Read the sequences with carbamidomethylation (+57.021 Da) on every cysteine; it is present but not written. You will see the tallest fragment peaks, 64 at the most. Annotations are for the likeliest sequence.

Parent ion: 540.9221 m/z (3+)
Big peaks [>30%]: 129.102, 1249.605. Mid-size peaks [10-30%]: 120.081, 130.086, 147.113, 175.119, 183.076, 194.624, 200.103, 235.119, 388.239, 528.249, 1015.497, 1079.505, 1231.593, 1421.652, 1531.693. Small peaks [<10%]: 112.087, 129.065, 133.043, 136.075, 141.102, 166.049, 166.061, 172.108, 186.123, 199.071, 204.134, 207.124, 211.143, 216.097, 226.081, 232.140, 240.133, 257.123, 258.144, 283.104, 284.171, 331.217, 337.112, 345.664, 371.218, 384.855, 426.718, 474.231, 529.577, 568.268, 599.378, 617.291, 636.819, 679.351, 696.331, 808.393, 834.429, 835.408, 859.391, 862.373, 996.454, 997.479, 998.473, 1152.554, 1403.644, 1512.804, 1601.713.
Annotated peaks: 175.119 is y1+, 331.217 is y2+, 388.239 is y3+, 194.624 is y3++, 426.718 is y7++, 1015.497 is y8+, 1152.554 is y9+, 1249.605 is y10+, 1421.652 is y12+, 200.103 is b2+, 257.123 is b3+, 371.218 is y3-NH3+, 834.429 is y7-H2O+, 835.408 is y7-NH3+, 997.479 is y8-H2O+, 998.473 is y8-NH3+, 568.268 is y9-NH3++, 1231.593 is y10-H2O+, 1403.644 is y12-H2O+, 1531.693 is y13-H2O+, 183.076 is b2-NH3+, 172.108 is a2+, 207.124 is int PH-CO, 235.119 is int PH, 112.087 is immonium R-NH3, 120.081 is immonium F, 136.075 is immonium Y
Best match: AQGDPHYTTFDGRR (confidence 99%)
Mods: none; Calculated monoisotopic mass: 1619.7441 Da; Bonds covered: 9 of 13; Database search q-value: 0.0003; Taxon: Homo sapiens; Observed mass: 1619.744 Da

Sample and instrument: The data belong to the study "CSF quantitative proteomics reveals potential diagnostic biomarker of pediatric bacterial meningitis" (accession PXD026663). Source organism: Homo sapiens. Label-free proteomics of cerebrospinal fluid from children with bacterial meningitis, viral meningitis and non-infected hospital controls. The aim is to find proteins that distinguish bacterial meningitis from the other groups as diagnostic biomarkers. Sample details: material: cerebrospinal fluid. The proteins underwent trypsin digestion. Analysis was carried out on Q Exactive. Processing: isotope clusters collapsed and converted to charge 1; other peaks left as measured.